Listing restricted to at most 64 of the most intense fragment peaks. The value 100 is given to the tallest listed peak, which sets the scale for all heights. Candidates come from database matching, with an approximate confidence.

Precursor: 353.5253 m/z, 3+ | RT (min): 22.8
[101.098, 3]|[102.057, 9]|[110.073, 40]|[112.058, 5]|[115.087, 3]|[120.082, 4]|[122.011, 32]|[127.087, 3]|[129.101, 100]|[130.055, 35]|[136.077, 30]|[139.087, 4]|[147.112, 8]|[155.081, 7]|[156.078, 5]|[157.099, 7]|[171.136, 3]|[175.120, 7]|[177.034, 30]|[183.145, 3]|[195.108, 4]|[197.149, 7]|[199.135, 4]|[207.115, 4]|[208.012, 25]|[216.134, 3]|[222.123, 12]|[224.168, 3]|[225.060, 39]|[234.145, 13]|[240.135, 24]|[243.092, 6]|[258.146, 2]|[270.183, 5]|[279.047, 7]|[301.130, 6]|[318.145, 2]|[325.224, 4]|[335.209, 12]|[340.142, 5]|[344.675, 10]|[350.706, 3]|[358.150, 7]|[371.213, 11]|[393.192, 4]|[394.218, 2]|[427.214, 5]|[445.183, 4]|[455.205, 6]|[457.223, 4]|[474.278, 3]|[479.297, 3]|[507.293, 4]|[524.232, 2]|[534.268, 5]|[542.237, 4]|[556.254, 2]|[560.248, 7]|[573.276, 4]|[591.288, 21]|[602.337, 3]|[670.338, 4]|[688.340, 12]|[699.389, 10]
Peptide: EKLPGYHSK
Reliability: 99%
Monoisotopic mass: 1057.5556 Da
Error: -1.5 ppm
Share of listed intensity explained: 46%
Cleavages seen: 6 of 8
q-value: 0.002
Measured neutral mass: 1057.554 Da
Order not fixed by the main ion series: E1-K2, Y6-H7
Peak identities: {"y1 +K": 147.112, "y2 +S": 234.145, "y4 +YH": 534.268, "y5 +G": 591.288, "y6 +P": 688.340, "y6++": 344.675, "b2 +EK": 258.146, "y1-H2O": 129.101, "y2-H2O": 216.134, "y5-H2O": 573.276, "y6-H2O": 670.338, "b2-H2O": 240.135, "b5-H2O": 507.293, "int PGY": 318.145, "int GYH": 358.150, "int GYHS": 445.183, "int PGYH": 455.205, "int PGYHS": 542.237, "imm H": 110.073, "imm Y": 136.077}

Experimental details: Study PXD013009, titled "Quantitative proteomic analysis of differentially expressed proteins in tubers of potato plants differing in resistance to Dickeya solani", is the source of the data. Organism of origin: Solanum tuberosum. Experimental condition: material: tuber tissue. Cleavage enzyme: trypsin. Acquisition instrument: Q Exactive.